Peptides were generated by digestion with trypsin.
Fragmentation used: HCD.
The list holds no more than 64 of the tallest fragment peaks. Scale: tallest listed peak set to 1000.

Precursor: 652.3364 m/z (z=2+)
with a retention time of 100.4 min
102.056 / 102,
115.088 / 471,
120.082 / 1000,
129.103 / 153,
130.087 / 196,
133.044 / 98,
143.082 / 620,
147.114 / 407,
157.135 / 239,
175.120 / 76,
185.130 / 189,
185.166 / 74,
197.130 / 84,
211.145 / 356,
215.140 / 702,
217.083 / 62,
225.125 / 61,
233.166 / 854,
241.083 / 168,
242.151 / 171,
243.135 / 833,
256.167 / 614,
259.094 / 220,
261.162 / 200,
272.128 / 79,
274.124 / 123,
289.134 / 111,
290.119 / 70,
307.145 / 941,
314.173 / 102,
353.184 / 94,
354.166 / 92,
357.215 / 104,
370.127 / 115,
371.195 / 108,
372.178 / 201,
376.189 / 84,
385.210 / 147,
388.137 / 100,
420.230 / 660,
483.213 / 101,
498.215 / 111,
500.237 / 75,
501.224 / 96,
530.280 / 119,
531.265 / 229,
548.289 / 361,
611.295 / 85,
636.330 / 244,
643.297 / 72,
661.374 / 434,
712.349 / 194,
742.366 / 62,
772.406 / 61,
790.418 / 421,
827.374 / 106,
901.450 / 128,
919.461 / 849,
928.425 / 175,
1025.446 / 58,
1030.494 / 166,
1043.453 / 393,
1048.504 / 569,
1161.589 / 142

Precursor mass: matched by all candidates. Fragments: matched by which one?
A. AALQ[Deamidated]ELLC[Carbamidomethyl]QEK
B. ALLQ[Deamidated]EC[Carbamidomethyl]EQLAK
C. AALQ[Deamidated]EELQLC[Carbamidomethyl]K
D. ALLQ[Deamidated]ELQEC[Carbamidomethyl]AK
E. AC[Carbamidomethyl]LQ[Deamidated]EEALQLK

(C)
b and y ions matched: 8 for A, 2 for B, 13 for C, 2 for D and 1 for E.

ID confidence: 0.99
Fragment assignments: 102.056 -> imm. E; 115.088 -> a2; 129.103 -> y1-H2O; 130.087 -> y1-NH3; 133.044 -> imm. C(cam); 143.082 -> b2; 147.114 -> y1; 157.135 -> internal AL-CO; 185.130 -> internal AL; 215.140 -> internal LQ[Deamidated]-CO; 241.083 -> internal Q[Deamidated]E-H2O; 242.151 -> internal LQ; 243.135 -> internal LQ[Deamidated]; 256.167 -> b3; 259.094 -> internal Q[Deamidated]E; 274.124 -> internal LC[Carbamidomethyl]; 289.134 -> y2-H2O; 290.119 -> y2-NH3; 307.145 -> y2; 314.173 -> internal ALQ[Deamidated]; 353.184 -> internal ELQ-H2O; 354.166 -> internal LQ[Deamidated]E-H2O; 357.215 -> a4; 370.127 -> internal Q[Deamidated]EE-H2O; 371.195 -> internal ELQ; 372.178 -> internal LQ[Deamidated]E; 385.210 -> b4; 388.137 -> internal Q[Deamidated]EE; 420.230 -> y3; 500.237 -> internal EELQ; 501.224 -> internal LQ[Deamidated]EE; 530.280 -> y4-H2O; 531.265 -> y4-NH3; 548.289 -> y4; 643.297 -> b6; 661.374 -> y5; 772.406 -> y6-H2O; 790.418 -> y6; 901.450 -> y7-H2O; 919.461 -> y7; 1030.494 -> y8-H2O; 1048.504 -> y8; 1161.589 -> y9